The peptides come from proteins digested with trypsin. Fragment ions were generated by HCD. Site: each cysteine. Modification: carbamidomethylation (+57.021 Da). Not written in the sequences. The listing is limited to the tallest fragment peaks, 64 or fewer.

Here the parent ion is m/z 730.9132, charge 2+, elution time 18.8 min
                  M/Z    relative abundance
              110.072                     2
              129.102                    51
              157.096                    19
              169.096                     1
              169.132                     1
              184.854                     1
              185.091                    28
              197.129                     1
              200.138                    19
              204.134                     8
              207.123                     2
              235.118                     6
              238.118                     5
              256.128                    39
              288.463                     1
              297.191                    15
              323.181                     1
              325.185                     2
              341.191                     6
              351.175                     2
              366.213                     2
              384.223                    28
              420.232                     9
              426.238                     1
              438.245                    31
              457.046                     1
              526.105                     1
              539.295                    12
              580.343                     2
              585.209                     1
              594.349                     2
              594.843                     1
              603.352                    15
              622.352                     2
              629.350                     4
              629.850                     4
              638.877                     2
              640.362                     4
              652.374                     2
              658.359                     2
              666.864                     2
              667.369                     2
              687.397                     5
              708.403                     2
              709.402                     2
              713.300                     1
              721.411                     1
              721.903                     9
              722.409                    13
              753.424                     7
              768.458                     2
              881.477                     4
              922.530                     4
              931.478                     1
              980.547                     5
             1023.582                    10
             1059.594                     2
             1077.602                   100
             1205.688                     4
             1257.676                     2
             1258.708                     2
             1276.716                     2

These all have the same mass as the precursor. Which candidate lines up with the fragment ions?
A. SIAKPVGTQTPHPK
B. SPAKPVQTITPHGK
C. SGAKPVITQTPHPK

Option B, SPAKPVQTITPHGK. A count of matched b and y ions gives 1 for A, 23 for B and 1 for C.

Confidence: very strong, 99%
Fragment matches: {"y10": 1077.602, "y1-18": 129.102, "b3": 256.128, "y4": 438.245, "b4": 384.223, "b2": 185.091, "a2": 157.096, "int. AK": 200.138, "int. PAK": 297.191, "y11^2+": 603.352, "prec-18^2+ M+1": 722.409, "y5": 539.295, "b10": 1023.582, "y4-18": 420.232, "prec-18^2+": 721.903, "y2": 204.134, "y7": 753.424, "y3": 341.191, "int. PH": 235.118, "y9": 980.547, "b3-18": 238.118, "y13^2+": 687.397, "b12^2+ M+1": 629.850, "int. PVQTIT": 640.362, "y8": 881.477, "b9": 922.530, "b12^2+": 629.350, "y11": 1205.688, "y10-18": 1059.594, "b12": 1257.676, "b6": 580.343, "y11-18^2+": 594.349, "y12-18": 1258.708, "y12^2+": 638.877, "y12": 1276.716, "int. PH-28": 207.123, "int. PVQ": 325.185, "y6": 652.374, "b4-18": 366.213, "b7": 708.403, "immonium H": 110.072, "int. PA": 169.096, "int. PV-28": 169.132, "y11-17^2+": 594.843, "y3-18": 323.181, "int. PV": 197.129}